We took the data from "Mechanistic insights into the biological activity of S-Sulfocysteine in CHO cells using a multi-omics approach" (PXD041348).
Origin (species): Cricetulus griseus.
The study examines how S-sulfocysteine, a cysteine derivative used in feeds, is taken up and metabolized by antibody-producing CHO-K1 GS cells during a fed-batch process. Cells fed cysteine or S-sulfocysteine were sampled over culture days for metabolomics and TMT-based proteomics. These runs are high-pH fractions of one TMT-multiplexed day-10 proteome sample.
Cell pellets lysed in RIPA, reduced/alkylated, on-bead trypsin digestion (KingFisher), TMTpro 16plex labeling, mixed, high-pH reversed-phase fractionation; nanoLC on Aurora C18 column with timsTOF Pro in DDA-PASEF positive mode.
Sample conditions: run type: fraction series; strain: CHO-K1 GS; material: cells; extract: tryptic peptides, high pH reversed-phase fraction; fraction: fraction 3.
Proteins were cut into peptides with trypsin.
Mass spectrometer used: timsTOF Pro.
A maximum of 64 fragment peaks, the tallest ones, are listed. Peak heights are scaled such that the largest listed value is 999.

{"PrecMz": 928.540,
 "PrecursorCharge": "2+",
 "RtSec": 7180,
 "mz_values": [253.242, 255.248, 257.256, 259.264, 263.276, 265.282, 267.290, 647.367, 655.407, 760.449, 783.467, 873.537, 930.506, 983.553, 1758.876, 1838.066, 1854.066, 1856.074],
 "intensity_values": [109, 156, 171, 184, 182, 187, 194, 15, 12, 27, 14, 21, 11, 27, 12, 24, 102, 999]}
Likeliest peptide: (tmtpro)-ENVLIAEGAGFK(tmtpro) (90%)
Mods: a TMTpro tag on the N-terminus and a TMTpro tag on K12; Formula: C72[13C]14H140N16[15N]4O24; Calculated monoisotopic mass: 1855.0700 Da; Bonds covered: 5 of 11; Precursor neutral mass: 1855.065 Da; Residues whose order the peaks leave open: E1-V3, A6-E7, G8-A9, G10-K12
Explained peaks: 647.37 is b3 | 655.41 is y3 | 760.45 is b4 | 783.47 is y5 | 873.54 is b5 | 983.55 is y7 | 1856.07 is precursor